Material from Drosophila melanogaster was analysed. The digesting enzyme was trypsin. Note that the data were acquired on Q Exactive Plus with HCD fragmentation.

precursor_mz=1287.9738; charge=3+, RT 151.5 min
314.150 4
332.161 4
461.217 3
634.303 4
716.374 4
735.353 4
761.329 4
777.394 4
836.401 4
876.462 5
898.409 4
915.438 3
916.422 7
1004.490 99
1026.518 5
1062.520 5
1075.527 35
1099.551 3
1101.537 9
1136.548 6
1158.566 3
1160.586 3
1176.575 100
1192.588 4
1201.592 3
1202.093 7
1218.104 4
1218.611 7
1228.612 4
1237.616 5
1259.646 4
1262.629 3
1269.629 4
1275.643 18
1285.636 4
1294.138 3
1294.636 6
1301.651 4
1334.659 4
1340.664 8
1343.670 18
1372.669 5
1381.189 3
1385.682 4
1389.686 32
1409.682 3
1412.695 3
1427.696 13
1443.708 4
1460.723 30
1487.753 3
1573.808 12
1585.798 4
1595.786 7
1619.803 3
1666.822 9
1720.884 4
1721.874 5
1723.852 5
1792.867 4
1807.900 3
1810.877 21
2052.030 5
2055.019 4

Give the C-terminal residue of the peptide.
That is lysine (K).

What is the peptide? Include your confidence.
{"SVFSGFSGFGKPAASPAAGSPFSFLANVTAPATTSSSEPK": 0.99}

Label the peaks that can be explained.
int(SPF-H2O): 314.150
int(SPF): 332.161
y6: 634.303
y7: 735.353
y8: 836.401
b9-H2O: 898.409
b9: 916.422
y10: 1004.490
y20²⁺: 1026.518
b23-H2O²⁺: 1062.520
y11: 1075.527
b11: 1101.537
b24-NH3²⁺: 1136.548
y12-H2O: 1158.566
y24-H2O²⁺: 1160.586
y12: 1176.575
b25-H2O²⁺: 1192.588
b25²⁺: 1201.592
b25²⁺ M+1: 1202.093
y25²⁺: 1218.104
y25²⁺ M+1: 1218.611
b13: 1269.629
y13: 1275.643
b27²⁺: 1294.138
b27²⁺ M+1: 1294.636
b28-H2O²⁺: 1334.659
b14: 1340.664
b28²⁺: 1343.670
y14-NH3: 1372.669
y29²⁺: 1381.189
b29-NH3²⁺: 1385.682
y14: 1389.686
b15-H2O: 1409.682
b15: 1427.696
y15-NH3: 1443.708
y15: 1460.723
y16: 1573.808
b17: 1595.786
b18: 1666.822
y17: 1720.884
y17 M+1: 1721.874
b19: 1723.852
b20-H2O: 1792.867
y18: 1807.900
b20: 1810.877
y20: 2052.030

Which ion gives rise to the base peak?
Assignment for m/z 1176.575: y12, i.e. the last 12 residues (TAPATTSSSEPK), charge 1+.

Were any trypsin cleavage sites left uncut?
There are none.

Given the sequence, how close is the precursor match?
The m/z should be 1287.9705 in theory, so the error is +2.5 ppm.

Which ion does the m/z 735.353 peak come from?
m/z 735.353 is due to y7, that is, the last 7 residues (TSSSEPK), charge 1+.